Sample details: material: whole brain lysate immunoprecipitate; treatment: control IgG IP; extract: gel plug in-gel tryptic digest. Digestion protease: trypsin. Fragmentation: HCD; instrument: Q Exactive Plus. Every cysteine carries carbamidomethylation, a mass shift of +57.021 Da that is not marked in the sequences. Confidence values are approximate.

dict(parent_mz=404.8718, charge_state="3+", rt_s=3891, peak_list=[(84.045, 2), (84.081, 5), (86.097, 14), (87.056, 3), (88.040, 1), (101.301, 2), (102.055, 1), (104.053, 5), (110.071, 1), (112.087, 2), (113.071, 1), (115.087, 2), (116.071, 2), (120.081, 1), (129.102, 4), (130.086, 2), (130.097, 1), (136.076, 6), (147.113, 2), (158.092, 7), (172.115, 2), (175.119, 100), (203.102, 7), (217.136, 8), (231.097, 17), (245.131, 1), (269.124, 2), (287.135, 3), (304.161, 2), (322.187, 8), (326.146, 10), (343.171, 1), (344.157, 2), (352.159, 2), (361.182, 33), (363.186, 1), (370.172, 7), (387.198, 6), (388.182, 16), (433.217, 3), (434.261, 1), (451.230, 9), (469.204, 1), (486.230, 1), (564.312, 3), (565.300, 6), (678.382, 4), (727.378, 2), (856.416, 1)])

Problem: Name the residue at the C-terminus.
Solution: Arginine, written R.

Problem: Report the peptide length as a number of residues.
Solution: Its length is 9 residues.

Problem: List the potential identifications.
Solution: NNKEYLEFR - near certain, 99%

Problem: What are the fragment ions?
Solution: 84.045 = immonium E-H2O, 84.081 = immonium K-NH3, 86.097 = immonium L/I, 87.056 = a1, 102.055 = immonium E, 112.087 = immonium R-NH3, 120.081 = immonium F, 136.076 = immonium Y, 158.092 = y1-NH3, 175.119 = y1, 322.187 = y2, 433.217 = y3-H2O, 451.230 = y3, 469.204 = b4-NH3, 486.230 = b4, 564.312 = y4, 727.378 = y5, 856.416 = y6

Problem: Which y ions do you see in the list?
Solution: y1, y2, y3, y4, y5 and y6.